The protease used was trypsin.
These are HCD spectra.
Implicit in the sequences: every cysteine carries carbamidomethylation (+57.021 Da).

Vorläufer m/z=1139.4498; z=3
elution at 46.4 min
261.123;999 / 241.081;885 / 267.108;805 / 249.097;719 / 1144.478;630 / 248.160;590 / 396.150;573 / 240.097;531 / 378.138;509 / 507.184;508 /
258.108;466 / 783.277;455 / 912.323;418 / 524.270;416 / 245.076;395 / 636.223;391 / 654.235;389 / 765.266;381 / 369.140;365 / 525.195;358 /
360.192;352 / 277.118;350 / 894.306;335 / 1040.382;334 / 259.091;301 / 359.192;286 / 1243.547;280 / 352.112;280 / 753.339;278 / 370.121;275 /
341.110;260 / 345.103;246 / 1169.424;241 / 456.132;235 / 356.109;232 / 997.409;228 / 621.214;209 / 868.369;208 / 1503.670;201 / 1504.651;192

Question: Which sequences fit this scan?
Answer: {"EHEEEEEQEQEEDENPYVFEDNDFETK": "very high"}

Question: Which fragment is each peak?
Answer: y2 248.160; y4 524.270; y6 753.339; y7 868.369; y8 997.409; y9 1144.478; y10 1243.547; y12 1503.670; b2 267.108; b3 396.150; b4 525.195; b5 654.235; b6 783.277; b7 912.323; b8 1040.382; b9 1169.424; y3-H2O 359.192; b2-H2O 249.097; b3-H2O 378.138; b4-H2O 507.184; b5-H2O 636.223; b6-H2O 765.266; b7-H2O 894.306; EQ-H2O internal 240.097; EE-H2O internal 241.081; ED internal 245.076; EQ internal 258.108; EE internal 259.091; PY internal 261.123; FE internal 277.118; DND internal 345.103; PYV internal 360.192

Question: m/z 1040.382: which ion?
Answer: The ion b8 gives the peak at m/z 1040.382; it corresponds to the first 8 residues (EHEEEEEQ), charge 1+.